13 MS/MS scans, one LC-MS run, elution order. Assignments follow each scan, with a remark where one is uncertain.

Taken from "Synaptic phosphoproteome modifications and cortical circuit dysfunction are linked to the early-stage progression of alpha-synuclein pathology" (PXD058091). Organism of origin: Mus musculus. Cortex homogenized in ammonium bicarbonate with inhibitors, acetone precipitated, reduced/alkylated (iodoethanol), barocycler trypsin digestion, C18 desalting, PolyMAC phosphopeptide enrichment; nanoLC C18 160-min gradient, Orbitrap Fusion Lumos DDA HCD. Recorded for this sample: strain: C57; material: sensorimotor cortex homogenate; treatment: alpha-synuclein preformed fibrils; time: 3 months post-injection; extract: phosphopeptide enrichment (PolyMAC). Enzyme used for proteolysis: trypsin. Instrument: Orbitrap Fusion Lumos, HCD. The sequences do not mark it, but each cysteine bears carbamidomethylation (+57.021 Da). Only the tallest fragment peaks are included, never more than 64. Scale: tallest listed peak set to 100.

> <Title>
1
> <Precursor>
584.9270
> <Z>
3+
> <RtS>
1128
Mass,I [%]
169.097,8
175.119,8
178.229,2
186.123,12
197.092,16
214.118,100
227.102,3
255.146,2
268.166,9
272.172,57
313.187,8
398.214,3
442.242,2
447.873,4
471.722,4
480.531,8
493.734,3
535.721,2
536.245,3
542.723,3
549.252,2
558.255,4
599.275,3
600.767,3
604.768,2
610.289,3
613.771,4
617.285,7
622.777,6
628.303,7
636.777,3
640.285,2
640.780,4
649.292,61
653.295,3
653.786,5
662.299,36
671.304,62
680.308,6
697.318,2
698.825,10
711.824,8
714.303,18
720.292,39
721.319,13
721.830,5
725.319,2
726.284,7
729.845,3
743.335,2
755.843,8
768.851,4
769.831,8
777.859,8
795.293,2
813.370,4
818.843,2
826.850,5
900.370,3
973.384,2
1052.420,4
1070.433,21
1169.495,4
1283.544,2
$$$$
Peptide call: VNVTNEFKS[Phospho]SGNTM[Oxidation]K selected as M+1 50%; or VNVTNEFKSS[Phospho]GNTM[Oxidation]K selected as M+1 10%; or something unlisted 40%
The fragments leave the site open.
Annotated peaks, taking the likeliest candidate: a2 186.123, b2-NH3 197.092, b2 214.118, b3 313.187, y12^3 480.531, y6 653.295, y12-H3PO4^2 671.304, y12^2 720.292, y13^2 769.831, y14-H3PO4^2 777.859, y14^2 826.850, b10-NH3 1169.495

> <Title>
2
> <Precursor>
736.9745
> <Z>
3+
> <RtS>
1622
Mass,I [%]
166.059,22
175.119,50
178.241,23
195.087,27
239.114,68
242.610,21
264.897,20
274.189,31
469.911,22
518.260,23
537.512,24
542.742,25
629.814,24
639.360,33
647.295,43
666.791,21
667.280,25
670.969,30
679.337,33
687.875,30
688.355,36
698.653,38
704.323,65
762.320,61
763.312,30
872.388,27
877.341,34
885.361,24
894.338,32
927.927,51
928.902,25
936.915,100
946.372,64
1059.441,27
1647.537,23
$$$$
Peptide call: THELRQGDN[Deamidated]IS[Phospho]DDEDEVR 65%; or THELRQ[Deamidated]GDNIS[Phospho]DDEDEVR 25%
Annotated peaks, taking the likeliest candidate: y1 175.119, b2 239.114, y2 274.189, y4 518.260, y5 647.295, b11^2 666.791, precursor-H3PO4^3 704.323, y6 762.320, y15-H3PO4^2 872.388, y7 877.341, y16-H3PO4^2 936.915, y8-H3PO4 946.372, y9-H3PO4 1059.441

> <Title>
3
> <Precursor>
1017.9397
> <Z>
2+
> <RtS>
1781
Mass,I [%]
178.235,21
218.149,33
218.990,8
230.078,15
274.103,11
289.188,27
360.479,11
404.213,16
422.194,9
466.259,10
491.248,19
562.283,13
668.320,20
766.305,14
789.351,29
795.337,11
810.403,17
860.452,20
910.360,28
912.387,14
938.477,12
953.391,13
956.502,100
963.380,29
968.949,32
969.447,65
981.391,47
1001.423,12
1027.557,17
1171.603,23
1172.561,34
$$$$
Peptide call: IS[Phospho]EDSN[Deamidated]HGSAPPSLASDAAK 90%
Modified residues: phosphorylation on S2 and deamidation on N6
Calculated monoisotopic mass: 2033.8579 Da
Precursor mass error: +3.4 ppm
Explained intensity: 63%
Annotated peaks: y2 218.149, internal-ASD 274.103, y3 289.188, y4 404.213, y5 491.248, y6 562.283, b7-H3PO4 766.305, b9-H3PO4 910.360, y10-H2O 938.477, y10 956.502, precursor-H3PO4^2 968.949, precursor-H3PO4^2+i 969.447, b10-H3PO4 981.391, y11 1027.557, y13 1171.603

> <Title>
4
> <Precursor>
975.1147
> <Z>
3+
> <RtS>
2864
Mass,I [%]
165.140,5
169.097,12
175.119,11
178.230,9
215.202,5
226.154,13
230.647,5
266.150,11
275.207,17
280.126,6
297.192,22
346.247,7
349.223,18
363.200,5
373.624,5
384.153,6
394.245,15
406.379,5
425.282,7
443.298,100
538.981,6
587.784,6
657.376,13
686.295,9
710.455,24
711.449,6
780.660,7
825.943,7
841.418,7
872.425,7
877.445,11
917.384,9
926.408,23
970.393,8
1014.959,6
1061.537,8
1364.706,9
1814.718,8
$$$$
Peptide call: KPPAPPS[Phospho]PVQSQS[Phospho]PSTNWS[Phospho]PAVPAKK 40%; or KPPAPPS[Phospho]PVQSQSPS[Phospho]TNWS[Phospho]PAVPAKK 10%; or KPPAPPS[Phospho]PVQS[Phospho]QSPSTNWS[Phospho]PAVPAKK 10%; or KPPAPPS[Phospho]PVQSQSPST[Phospho]NWS[Phospho]PAVPAKK 5%; or something unlisted 35%
The fragments leave the site open.
Annotated peaks, taking the likeliest candidate: internal-PA 169.097, b2 226.154, internal-PPA 266.150, y2 275.207, internal-PAK 297.192, y3 346.247, internal-PPAP 363.200, b4 394.245, y4 443.298, b7-H3PO4 657.376, internal-PPS[Phospho]PVQ 686.295, y7 710.455, y8 877.445

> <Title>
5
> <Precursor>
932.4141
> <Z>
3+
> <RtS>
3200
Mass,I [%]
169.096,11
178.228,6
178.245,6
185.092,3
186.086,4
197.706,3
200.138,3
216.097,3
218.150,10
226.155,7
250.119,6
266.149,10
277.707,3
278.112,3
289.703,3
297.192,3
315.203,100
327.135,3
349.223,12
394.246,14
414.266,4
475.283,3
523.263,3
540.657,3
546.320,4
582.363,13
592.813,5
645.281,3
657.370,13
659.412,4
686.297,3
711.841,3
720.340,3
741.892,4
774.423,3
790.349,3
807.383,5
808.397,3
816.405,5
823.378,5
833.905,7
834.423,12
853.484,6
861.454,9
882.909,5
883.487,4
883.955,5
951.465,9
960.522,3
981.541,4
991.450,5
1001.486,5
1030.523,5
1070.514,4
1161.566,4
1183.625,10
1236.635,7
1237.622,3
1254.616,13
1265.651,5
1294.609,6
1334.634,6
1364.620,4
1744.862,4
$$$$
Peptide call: KPPAPPS[Phospho]PVQSQS[Phospho]PSTNWS[Phospho]PAVPAK 65%; or KPPAPPS[Phospho]PVQSQS[Phospho]PS[Phospho]TNWSPAVPAK 10%; or KPPAPPS[Phospho]PVQSQS[Phospho]PST[Phospho]NWSPAVPAK 5%; or something unlisted 20%
The fragments leave the site open.
Annotated peaks, taking the likeliest candidate: internal-PA 169.096, internal-PS 185.092, y2-H2O 200.138, internal-QS 216.097, y2 218.150, b2 226.155, internal-PPA 266.149, y3-H2O 297.192, y3 315.203, b4 394.246, y4 414.266, y6 582.363, b7-H3PO4 657.370, b9-H3PO4 853.484, b9 951.465, b10-H3PO4 981.541, y12-H3PO4 1236.635, b12 1294.609, y12 1334.634

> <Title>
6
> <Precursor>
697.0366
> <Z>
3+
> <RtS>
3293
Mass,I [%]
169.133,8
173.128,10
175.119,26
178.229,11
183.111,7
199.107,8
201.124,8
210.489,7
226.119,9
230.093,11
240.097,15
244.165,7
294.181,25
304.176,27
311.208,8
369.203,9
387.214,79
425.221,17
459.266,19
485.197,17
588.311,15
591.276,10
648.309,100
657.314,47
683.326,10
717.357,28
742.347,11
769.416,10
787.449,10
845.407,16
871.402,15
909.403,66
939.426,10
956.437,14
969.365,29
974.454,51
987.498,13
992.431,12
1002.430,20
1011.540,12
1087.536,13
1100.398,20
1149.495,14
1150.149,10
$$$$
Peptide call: SKLKSIEQSIEQEEGLNR selected as M+1 90%
Modified residues: none
Calculated monoisotopic mass: 2087.0859 Da
Explained intensity: 22%
Protein's organism: Mus musculus
Annotated peaks: y1 175.119, b2-NH3 199.107, b3-H2O 311.208, y4 459.266, y5 588.311, y6 717.357, y7 845.407, y8-H2O 956.437, y8 974.454, y9 1087.536

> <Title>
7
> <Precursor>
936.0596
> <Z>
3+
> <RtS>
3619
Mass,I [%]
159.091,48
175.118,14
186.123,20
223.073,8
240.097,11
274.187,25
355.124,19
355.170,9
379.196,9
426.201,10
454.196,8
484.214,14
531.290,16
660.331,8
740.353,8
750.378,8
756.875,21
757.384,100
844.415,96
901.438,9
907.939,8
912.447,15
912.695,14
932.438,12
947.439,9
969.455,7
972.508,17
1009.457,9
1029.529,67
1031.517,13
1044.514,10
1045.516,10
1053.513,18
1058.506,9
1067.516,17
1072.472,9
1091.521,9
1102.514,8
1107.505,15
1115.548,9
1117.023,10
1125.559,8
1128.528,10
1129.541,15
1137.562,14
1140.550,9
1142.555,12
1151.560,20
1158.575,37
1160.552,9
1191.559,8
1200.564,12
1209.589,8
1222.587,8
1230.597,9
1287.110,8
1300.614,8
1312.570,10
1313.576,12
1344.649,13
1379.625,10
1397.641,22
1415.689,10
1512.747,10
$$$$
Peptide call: ET[Phospho]S[Phospho]PT[Phospho]RGEPVPAWEGKSPEQEVR 55%; or something unlisted 45%
Annotated peaks: immonium W 159.091, y1 175.118, internal-GK 186.123, y2 274.187, y6^2 379.196, y4 531.290, y5 660.331, y6-NH3 740.353, y13^2 756.875, y6 757.384, y7 844.415, y8 972.508, y9 1029.529, y10 1158.575, y11 1344.649, y12 1415.689, y13 1512.747

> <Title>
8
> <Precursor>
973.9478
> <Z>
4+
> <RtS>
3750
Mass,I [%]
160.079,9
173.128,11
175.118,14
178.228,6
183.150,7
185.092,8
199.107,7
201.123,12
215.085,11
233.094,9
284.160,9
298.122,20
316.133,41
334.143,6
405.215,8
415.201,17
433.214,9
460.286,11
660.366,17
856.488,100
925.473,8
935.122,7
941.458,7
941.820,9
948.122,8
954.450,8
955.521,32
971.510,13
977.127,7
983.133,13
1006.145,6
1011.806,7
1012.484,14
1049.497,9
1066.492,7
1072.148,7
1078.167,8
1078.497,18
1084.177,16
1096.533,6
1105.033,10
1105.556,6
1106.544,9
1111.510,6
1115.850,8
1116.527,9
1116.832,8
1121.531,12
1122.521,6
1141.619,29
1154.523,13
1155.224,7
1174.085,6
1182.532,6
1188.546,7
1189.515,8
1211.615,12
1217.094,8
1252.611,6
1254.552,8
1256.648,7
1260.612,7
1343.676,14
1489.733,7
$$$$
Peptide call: MTTVLSESSGPSNASHSSSRESHLS[Phospho]N[Deamidated]GLDPVAETAIR 90%
Modified residues: phosphorylation on S25 and deamidation on N26
Calculated monoisotopic mass: 3891.7582 Da
Precursor mass error: +1.0 ppm
Explained intensity: 45%
Protein's organism: Mus musculus
Annotated peaks: internal-TV-CO 173.128, y1 175.118, internal-PS 185.092, internal-TV 201.123, b2-H2O 215.085, b2 233.094, b3-H2O 316.133, b3 334.143, a4 405.215, b4-H2O 415.201, b4 433.214, y4 460.286, y6 660.366, y8 856.488, y9 971.510, y21-H3PO4^2 1105.033, y11 1141.619, y23-H3PO4^2 1217.094, y24-H3PO4^2 1252.611, y12 1256.648

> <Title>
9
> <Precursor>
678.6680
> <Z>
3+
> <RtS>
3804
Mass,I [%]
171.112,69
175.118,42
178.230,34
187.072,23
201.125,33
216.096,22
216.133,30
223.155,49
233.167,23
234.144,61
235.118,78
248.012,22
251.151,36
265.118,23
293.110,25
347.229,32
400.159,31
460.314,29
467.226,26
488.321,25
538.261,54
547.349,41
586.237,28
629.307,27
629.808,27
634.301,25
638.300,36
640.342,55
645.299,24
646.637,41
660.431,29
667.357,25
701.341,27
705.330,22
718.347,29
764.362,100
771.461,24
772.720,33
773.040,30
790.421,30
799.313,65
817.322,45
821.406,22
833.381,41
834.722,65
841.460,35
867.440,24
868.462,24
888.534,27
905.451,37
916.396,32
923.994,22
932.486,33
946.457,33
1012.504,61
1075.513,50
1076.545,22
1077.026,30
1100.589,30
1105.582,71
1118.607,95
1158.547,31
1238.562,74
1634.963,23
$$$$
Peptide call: HPSLAS[Phospho]SGVN[Deamidated]GGTQLSILSK 90%
Modified residues: phosphorylation on S6 and deamidation on N10
Calculated monoisotopic mass: 2032.9831 Da
Precursor mass error: -0.4 ppm
Explained intensity: 28%
Protein's organism: Mus musculus
Annotated peaks: internal-GGT 216.096, y2-H2O 216.133, y2 234.144, b2 235.118, y3 347.229, b8-H2O^2 400.159, y4 460.314, b10-H3PO4^2 467.226, y5 547.349, y6 660.431, y7-NH3 771.461, b8-H2O 799.313, b8 817.322, b9 916.396, y11-H2O 1100.589, y11 1118.607

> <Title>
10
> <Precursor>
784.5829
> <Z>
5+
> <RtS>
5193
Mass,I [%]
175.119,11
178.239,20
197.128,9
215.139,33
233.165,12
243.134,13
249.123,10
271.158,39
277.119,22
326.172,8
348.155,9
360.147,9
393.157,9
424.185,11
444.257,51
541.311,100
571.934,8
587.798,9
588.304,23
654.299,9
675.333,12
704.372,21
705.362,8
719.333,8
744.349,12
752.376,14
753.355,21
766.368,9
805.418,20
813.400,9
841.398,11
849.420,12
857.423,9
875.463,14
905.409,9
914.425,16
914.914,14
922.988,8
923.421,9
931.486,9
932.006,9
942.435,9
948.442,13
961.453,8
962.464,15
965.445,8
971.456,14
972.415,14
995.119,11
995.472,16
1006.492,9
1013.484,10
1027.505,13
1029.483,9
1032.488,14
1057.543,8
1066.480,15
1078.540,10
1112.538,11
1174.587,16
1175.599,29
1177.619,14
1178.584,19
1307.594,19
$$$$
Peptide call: IDHETRPAKGEDSS[Phospho]PENILTYVAHTSALTYPPATR selected as M+1 75%; or IDHETRPAKGEDS[Phospho]SPENILTYVAHTSALTYPPATR selected as M+1 10%
The fragments leave the site open.
Protein's organism: Mus musculus
Annotated peaks, taking the likeliest candidate: y1 175.119, y5^2 271.158, y4 444.257, y5 541.311, b12^2 675.333, y6 704.372, b6 752.376, b14-H3PO4^2 753.355, y7 805.418, b7 849.420, b24^3 914.425, y17-NH3^2 922.988, b17-H3PO4^2 923.421, y17^2 931.486, b17^2 972.415, y11 1177.619

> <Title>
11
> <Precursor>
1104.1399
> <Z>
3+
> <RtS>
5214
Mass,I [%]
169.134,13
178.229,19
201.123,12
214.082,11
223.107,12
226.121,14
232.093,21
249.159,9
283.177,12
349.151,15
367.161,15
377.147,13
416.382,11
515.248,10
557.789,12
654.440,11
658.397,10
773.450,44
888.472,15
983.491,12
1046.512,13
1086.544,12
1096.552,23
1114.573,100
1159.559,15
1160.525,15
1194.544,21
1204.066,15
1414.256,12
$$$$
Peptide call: none found

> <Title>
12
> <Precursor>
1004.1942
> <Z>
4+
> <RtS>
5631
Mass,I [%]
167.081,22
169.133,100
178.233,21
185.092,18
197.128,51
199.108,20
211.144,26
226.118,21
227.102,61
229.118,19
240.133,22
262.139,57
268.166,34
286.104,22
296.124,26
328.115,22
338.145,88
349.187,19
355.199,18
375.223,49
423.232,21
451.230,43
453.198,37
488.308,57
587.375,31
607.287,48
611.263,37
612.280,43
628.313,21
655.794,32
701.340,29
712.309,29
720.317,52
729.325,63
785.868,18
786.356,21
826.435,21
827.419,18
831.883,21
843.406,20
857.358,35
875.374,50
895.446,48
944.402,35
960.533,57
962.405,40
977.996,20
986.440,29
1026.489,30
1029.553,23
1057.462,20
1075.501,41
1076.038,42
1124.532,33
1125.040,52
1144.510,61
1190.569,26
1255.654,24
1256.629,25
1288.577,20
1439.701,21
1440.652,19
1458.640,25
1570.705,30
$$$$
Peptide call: AEHICTYSLS[Phospho]PSELPVASVEKDS[Phospho]PES[Phospho]PFEVIIDK 50%; or AEHICTYSLS[Phospho]PSELPVAS[Phospho]VEKDSPES[Phospho]PFEVIIDK 25%; or AEHICTYSLSPS[Phospho]ELPVASVEKDS[Phospho]PES[Phospho]PFEVIIDK 10%; or AEHICTYSLSPS[Phospho]ELPVAS[Phospho]VEKDSPES[Phospho]PFEVIIDK 5%
The fragments leave the site open.
Protein's organism: Mus musculus
Annotated peaks, taking the likeliest candidate: internal-PS-H2O 167.081, internal-PV-CO 169.133, internal-PS 185.092, internal-PV 197.128, internal-PE-CO 199.108, internal-LP 211.144, b4^2 226.118, internal-PE 227.102, internal-VE 229.118, y2 262.139, internal-PVA 268.166, b3 338.145, internal-PVAS 355.199, y3 375.223, a4 423.232, b4 451.230, y4 488.308, y5 587.375, b5 611.263, b6 712.309, b13-H3PO4^2 729.325, b14-H3PO4^2 785.868, b7-H2O 857.358, b7 875.374, b8-H2O 944.402, y8 960.533, b8 962.405, y18-H3PO4^2 1026.489, y9-H3PO4 1029.553, y20-H3PO4^2 1124.532, y20-H3PO4^2+i 1125.040, b10-H3PO4 1144.510, y11-H3PO4 1255.654, b14-H3PO4 1570.705

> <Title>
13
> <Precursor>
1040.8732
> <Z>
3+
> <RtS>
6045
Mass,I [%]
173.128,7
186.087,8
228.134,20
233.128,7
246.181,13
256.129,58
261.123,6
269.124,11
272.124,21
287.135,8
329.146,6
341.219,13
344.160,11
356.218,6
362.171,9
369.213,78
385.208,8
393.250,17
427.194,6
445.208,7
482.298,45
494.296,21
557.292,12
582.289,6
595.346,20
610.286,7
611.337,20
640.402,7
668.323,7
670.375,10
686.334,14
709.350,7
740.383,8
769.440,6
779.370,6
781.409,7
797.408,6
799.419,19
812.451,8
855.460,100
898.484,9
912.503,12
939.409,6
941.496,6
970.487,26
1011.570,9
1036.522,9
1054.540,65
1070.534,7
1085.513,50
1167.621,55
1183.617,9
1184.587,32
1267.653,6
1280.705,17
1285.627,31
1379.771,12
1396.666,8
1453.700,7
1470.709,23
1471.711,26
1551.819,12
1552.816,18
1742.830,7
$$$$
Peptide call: [Formyl]-NIILEEGKEILVGDVGQTVDDPYTTFVK 90%
Modified residues: formylation on the N-terminus
Calculated monoisotopic mass: 3119.5914 Da
Precursor mass error: +2.0 ppm
Explained intensity: 82%
Protein's organism: Mus musculus
Annotated peaks: internal-GQ 186.087, a2 228.134, internal-PY-CO 233.128, y2 246.181, b2 256.129, internal-PY 261.123, internal-GQT-H2O 269.124, internal-VGD 272.124, internal-GQT 287.135, internal-GDVG 329.146, a3 341.219, internal-PYT-H2O 344.160, internal-ILE 356.218, internal-PYT 362.171, b3 369.213, internal-LVGD 385.208, y3 393.250, b4 482.298, y4 494.296, y5 595.346, internal-PYTTF 610.286, b5 611.337, internal-PYTTFV 709.350, b6 740.383, b7 797.408, y7 855.460, y8 970.487, b9-H2O 1036.522, b9 1054.540, y9 1085.513, b10 1167.621, y10 1184.587, b11 1280.705, y11 1285.627, b12 1379.771, y12-NH3 1396.666, y13 1470.709, y13+i 1471.711, b14 1551.819, b14+i 1552.816